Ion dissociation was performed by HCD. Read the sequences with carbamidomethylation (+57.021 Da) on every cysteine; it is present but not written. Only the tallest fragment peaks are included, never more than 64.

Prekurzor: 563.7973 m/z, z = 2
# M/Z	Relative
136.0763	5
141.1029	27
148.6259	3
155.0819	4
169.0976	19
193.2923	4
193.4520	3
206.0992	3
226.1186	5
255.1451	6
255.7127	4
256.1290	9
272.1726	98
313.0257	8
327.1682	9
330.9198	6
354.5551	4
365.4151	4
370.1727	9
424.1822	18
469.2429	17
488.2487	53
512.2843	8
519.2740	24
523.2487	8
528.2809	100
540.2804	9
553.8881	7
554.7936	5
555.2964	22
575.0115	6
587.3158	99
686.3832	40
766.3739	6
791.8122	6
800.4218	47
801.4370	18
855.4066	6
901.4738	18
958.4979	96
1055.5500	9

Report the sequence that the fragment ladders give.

Precursor m/z = 563.7973, charge = 2+, neutral mass = 1125.580 Da.

y series, C-terminal end first, starting from the mass of water plus a proton (19.018):
y2 272.1726: +253.1548 = a gap consistent with P + R
y4 488.2487: +216.0761 = a gap consistent with D + T, or E + S
y5 587.3158: +99.0671 = V
y6 686.3832: +99.0674 = V
y7 800.4218: +114.0386 = N
y8 901.4738: +101.0520 = T
y9 958.4979: +57.0241 = G
y10 1055.5500: +97.0521 = P
What remains between the final y ion and the whole peptide (MH+)? 71.04 = A

b ions in order from the N-terminus, measured from a proton (1.007):
b2 169.0976: +168.0903 = a gap consistent with A + P
b3 226.1186: +57.0210 = G
b4 327.1682: +101.0496 = T
b6 540.2804: +213.1122 = a gap consistent with G + R, or N + V

These steps get as far as APGTNVV[gap 216.0761][gap 253.1548], leaving the gaps open.

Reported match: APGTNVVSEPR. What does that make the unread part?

216.0761: SE, 216.075 by calculation
253.1548: PR, 253.154 by calculation
Peptide mass: 1125.578 Da (calculated).

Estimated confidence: 99%
Fragment assignments: 272.1726 is y2; 488.2487 is y4; 587.3158 is y5; 686.3832 is y6; 800.4218 is y7; 901.4738 is y8; 958.4979 is y9; 1055.5500 is y10; 528.2809 is y10^2+; 169.0976 is b2; 226.1186 is b3; 327.1682 is b4; 540.2804 is b6; 255.1451 is y2-NH3; 519.2740 is y10-H2O^2+; 424.1822 is b5-NH3; 523.2487 is b6-NH3; 141.1029 is a2; 512.2843 is a6; 554.7936 is prec-H2O^2+; 155.0819 is internal-PG; 256.1290 is internal-PGT; 370.1727 is internal-PGTN; 469.2429 is internal-PGTNV